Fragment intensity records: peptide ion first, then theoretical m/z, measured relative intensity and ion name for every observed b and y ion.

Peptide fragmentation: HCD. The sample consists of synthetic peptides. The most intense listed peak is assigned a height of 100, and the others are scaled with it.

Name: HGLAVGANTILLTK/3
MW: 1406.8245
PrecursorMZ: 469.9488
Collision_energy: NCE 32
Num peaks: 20
147.113 31 y1
195.088 19 b2
239.642 3 b5++
248.160 47 y2
268.153 9 b6++
308.172 27 b3
361.245 38 y3
379.209 100 b4
411.217 9 b9++
474.329 61 y4
478.277 41 b5
535.299 100 b6
587.413 31 y5
606.336 33 b7
688.460 24 y6
720.379 16 b8
802.503 20 y7
821.426 9 b9
930.562 2 y9
934.510 2 b10

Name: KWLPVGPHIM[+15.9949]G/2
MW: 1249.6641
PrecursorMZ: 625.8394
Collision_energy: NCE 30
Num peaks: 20
223.075 8 y2
315.182 12 b2
336.159 7 y3
412.210 7 y8++
428.266 40 b3
458.264 13 b8++
468.752 3 y9++
473.218 3 y4
514.806 5 b9++
570.270 9 y5
588.323 6 b10++
624.387 3 b5
627.292 22 y6
681.408 2 b6
726.360 5 y7
823.413 100 y8
915.520 7 b8
936.497 32 y9
1028.604 4 b9
1122.576 11 y10

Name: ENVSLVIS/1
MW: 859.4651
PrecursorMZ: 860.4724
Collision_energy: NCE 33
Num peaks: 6
219.134 13 y2
244.093 100 b2
343.161 86 b3
430.193 37 b4
543.277 71 b5
642.346 67 b6

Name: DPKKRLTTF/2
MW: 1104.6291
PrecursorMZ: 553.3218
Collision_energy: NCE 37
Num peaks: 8
166.086 11 y1
213.087 3 b2
267.134 8 y2
447.282 13 y7++
495.808 100 y8++
637.367 12 y5
765.462 50 y6
893.557 31 y7

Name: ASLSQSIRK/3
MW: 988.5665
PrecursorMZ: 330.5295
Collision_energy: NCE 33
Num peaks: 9
147.113 10 y1
159.076 10 b2
303.214 10 y2
316.198 2 y5++
359.714 11 y6++
416.298 9 y3
503.330 62 y4
631.389 30 y5
718.421 100 y6

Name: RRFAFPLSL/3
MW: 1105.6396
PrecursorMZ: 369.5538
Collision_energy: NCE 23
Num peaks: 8
132.102 40 y1
219.134 34 y2
266.161 2 b4++
339.695 50 b5++
388.222 36 b6++
444.764 100 b7++
488.280 91 b8++
678.383 3 b5

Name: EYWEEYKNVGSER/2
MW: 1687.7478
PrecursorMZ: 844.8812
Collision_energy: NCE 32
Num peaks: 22
175.119 18 y1
293.113 30 b2
304.162 4 y2
391.194 8 y3
448.215 41 y4
476.746 7 y8++
479.193 19 b3
541.267 6 y9++
547.283 32 y5
605.789 26 y10++
608.235 19 b4
661.326 70 y6
698.828 77 y11++
737.278 10 b5
780.360 26 y12++
789.421 70 y7
952.485 100 y8
1081.527 86 y9
1142.479 7 b8
1210.570 82 y10
1241.547 6 b9
1396.649 36 y11

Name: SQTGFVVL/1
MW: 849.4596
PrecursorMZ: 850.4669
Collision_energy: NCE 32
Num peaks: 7
216.098 78 b2
231.170 22 y2
317.146 37 b3
374.167 32 b4
521.235 100 b5
620.304 81 b6
719.372 28 b7

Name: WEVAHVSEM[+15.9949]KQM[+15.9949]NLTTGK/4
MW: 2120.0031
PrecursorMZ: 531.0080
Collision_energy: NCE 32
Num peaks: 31
147.113 50 y1
204.134 55 y2
305.182 45 y3
312.150 11 b5++
316.129 24 b2
361.685 3 b6++
406.230 61 y4
454.729 5 y8++
486.235 8 b4
500.246 8 y13+++
518.776 16 y9++
519.314 11 y5
545.932 53 y14+++
569.612 34 y15+++
592.294 26 y10++
602.634 37 y16+++
623.294 26 b5
633.357 21 y6
639.966 71 b16+++
645.648 82 y17+++
656.815 8 y11++
658.973 5 b17+++
700.331 100 y12++
722.362 8 b6
749.866 42 y13++
780.392 21 y7
809.394 5 b7
818.395 16 y14++
853.914 13 y15++
908.451 16 y8
1036.546 5 y9

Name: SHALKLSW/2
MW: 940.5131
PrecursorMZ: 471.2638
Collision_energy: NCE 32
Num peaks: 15
205.097 35 y1
225.098 100 b2
292.129 34 y2
296.135 45 b3
325.703 6 b6++
369.219 5 b7++
405.213 2 y3
409.219 20 b4
427.748 32 y7++
533.308 12 y4
537.314 8 b5
646.392 11 y5
650.398 13 b6
717.429 25 y6
737.430 6 b7

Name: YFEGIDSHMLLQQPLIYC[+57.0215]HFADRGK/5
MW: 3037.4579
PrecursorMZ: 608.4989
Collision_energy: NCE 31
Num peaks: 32
147.113 9 y1
159.092 7 y4+++
204.134 3 y2
311.139 25 b2
360.235 11 y3
415.717 9 y7++
440.182 9 b3
475.262 3 y4
492.919 25 y12+++
495.732 16 y8++
497.203 3 b4
540.726 9 b9++
546.299 19 y5
577.264 35 y9++
597.268 15 b10++
610.287 2 b5
633.806 62 y10++
653.810 10 b11++
690.348 25 y11++
693.368 24 y6
717.840 4 b12++
738.874 100 y12++
802.904 3 y13++
830.427 22 y7
949.405 5 b8
990.457 13 y8
1080.446 8 b9
1153.521 19 y9
1193.530 14 b10
1266.605 4 y10
1306.614 7 b11
1434.672 2 b12